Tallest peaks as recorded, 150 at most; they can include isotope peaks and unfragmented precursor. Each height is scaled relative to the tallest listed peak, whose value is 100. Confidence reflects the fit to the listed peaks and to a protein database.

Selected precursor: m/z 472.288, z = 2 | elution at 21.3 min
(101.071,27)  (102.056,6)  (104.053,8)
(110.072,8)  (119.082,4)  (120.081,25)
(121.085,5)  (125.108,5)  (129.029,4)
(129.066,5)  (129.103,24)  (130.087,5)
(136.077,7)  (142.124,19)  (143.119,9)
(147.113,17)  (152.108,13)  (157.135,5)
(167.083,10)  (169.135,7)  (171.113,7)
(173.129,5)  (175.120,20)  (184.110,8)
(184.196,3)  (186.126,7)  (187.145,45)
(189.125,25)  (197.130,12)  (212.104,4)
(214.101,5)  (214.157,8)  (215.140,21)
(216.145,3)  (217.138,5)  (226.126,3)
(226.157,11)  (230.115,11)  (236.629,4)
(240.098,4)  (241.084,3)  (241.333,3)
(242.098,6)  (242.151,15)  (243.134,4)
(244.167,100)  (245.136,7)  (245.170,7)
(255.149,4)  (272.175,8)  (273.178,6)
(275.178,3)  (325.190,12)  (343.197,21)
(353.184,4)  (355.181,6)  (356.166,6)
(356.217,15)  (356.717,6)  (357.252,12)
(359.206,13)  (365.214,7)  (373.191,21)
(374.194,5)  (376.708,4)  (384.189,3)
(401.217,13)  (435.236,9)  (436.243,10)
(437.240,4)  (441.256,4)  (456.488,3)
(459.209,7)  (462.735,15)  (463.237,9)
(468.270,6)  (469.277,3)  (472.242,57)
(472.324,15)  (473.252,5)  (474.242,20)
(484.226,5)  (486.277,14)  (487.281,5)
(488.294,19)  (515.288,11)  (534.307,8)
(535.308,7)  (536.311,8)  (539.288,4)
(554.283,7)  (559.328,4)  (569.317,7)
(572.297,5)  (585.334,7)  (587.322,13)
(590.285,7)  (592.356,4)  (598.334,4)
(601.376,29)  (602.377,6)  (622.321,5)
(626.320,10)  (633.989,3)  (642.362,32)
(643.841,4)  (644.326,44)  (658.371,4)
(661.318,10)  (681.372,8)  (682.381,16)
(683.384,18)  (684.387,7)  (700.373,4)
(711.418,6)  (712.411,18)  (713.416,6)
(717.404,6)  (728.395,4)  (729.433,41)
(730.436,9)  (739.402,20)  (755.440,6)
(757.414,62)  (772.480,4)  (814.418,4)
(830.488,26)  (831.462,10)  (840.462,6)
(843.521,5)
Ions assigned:
* 147.113 = y1 +K
* 244.167 = y2 +P
* 357.252 = y3 +I
* 488.294 = y4 +M
* 601.376 = y5 +I
* 729.433 = y6 +Q
* 365.214 = y6^2
* 830.488 = y7 +T
* 215.140 = b2 +LT
* 343.197 = b3 +Q
* 587.322 = b5 +IM
* 129.103 = y1-H2O
* 130.087 = y1-NH3
* 226.157 = y2-H2O
* 712.411 = y6-NH3
* 197.130 = b2-H2O
* 325.190 = b3-H2O
* 569.317 = b5-H2O
* 683.384 = b6-NH3
* 187.145 = a2
* 559.328 = a5
* 373.191 = QIM internal
* 474.242 = TQIM internal
* 486.277 = QIMI internal
* 101.071 = immonium Q
* 104.053 = immonium M
* 216.145 = b2+i
* 245.170 = y2+i
* 374.194 = QIM internal+i
* 487.281 = QIMI internal+i
* 602.377 = y5+i
* 684.387 = b6-NH3+i
* 713.416 = y6-NH3+i
* 730.436 = y6+i
Assignment: LTQIMIPK
Confidence in the match: 99%
PTMs: none
Elemental formula: C43H78N10O11S
Calculated monoisotopic mass: 942.5572 Da
Matched intensity: 41%
Bonds covered: 7 of 7
Protein's organism: Acididesulfobacillus acetoxydans
Neutral mass: 942.561 Da

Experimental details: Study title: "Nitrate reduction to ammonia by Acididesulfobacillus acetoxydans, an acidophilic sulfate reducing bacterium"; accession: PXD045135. The analysed material came from Acididesulfobacillus acetoxydans. Acididesulfobacillus acetoxydans, an acidophilic sulfate reducer, was grown with nitrate or sulfate as electron acceptor to find enzymes of dissimilatory nitrate reduction to ammonium. Comparative proteomics of four biological replicates per condition was performed. The sample: strain: DSM 29876; material: cells; medium: anoxic basal medium with glycerol and yeast extract; time: mid-exponential phase; treatment: nitrate as electron acceptor (20 mM nitrate). The sample was digested using trypsin. Fragmentation: HCD; instrument: Orbitrap Exploris 480.